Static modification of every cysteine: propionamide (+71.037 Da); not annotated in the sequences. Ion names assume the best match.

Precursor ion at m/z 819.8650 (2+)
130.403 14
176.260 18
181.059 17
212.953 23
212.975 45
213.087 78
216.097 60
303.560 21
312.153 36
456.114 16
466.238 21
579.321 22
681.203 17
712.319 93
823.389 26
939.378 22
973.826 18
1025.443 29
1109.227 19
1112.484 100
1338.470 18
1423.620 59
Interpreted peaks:
y3: 466.238
y4: 579.321
y6: 823.389
y8: 1025.443
y9: 1112.484
y12: 1423.620
y12²⁺: 712.319
b2: 216.097
PD internal: 213.087
PDV internal: 312.153
Best hit: SQPDVSSDEDIQYR
Est. probability: 90%
Formula: C67H103N19O29 | Calculated monoisotopic mass: 1637.7169 Da | Bonds covered: 6 of 13 | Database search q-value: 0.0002 | Precursor neutral mass: 1637.715 Da | Residues the ladder does not order: S1-Q2, P3-V5, S7-D8, E9-D10, Q12-R14

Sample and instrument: The sample is from Bos taurus. Conditions of this sample: strain: German Holstein; material: kidney cortex and medulla; medium: total mixed ration, 15% crude protein. Protein cleavage by trypsin. Acquisition instrument: Q Exactive HF.